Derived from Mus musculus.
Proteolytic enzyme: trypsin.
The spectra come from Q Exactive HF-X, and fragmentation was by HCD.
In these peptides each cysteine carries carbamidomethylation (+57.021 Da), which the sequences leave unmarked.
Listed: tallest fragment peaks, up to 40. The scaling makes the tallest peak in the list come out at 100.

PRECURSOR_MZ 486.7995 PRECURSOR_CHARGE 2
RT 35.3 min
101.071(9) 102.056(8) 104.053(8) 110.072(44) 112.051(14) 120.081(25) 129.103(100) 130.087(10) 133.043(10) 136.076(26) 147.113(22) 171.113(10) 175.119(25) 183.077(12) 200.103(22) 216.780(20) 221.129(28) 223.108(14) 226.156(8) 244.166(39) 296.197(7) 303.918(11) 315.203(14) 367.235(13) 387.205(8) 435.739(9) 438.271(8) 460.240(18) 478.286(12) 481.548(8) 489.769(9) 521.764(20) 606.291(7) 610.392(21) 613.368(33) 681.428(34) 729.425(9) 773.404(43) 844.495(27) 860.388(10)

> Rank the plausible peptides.
KYAPVVAPK, probability 0.99

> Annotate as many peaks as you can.
y1: 147.11
y2: 244.17
y3: 315.20
y6: 610.39
y7: 681.43
y8: 844.50
b7: 729.43
y1-18: 129.10
y1-17: 130.09
y2-18: 226.16
p-17(2+): 478.29
internal-PVV: 296.20
internal-APVV: 367.24
Y immonium: 136.08

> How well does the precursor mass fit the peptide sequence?
The calculated value is m/z 486.7975, and the resulting error is +4.2 ppm.

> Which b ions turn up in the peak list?
b7.